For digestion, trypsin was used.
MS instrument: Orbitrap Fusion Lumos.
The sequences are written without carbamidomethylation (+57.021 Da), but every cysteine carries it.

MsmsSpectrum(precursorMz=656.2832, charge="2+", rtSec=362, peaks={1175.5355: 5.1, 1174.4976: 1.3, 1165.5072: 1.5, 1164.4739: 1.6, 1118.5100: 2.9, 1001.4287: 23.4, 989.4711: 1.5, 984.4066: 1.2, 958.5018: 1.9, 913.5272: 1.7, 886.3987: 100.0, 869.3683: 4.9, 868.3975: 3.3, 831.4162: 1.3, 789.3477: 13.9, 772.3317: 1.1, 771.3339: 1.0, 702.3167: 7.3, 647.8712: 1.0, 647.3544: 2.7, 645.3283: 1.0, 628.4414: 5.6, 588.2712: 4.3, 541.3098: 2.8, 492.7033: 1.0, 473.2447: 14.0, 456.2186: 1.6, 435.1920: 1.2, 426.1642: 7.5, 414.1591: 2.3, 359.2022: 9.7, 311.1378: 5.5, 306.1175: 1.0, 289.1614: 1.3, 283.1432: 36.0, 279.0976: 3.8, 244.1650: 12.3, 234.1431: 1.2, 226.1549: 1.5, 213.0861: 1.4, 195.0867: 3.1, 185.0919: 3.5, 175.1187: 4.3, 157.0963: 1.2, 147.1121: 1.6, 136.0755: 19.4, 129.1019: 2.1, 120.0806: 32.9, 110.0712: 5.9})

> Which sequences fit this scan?
FYDPSNDNPSR, 0.99

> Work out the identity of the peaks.
* 886.40 = y8
* 283.14 = a2
* 120.08 = Imm-F
* 1001.43 = y9
* 136.08 = Imm-Y
* 473.24 = y4
* 789.35 = y7
* 359.20 = y3
* 426.16 = b3
* 702.32 = y6
* 311.14 = b2
* 869.37 = y8-NH3
* 588.27 = y5
* 175.12 = y1
* 279.10 = internal YD
* 185.09 = internal PS
* 414.16 = internal DPSN
* 456.22 = y4-NH3
* 213.09 = internal DP
* 157.10 = internal PS-CO
* 984.41 = y9-NH3
* 435.19 = y8-NH3++
* 771.33 = y7-H2O
* 492.70 = y9-NH3++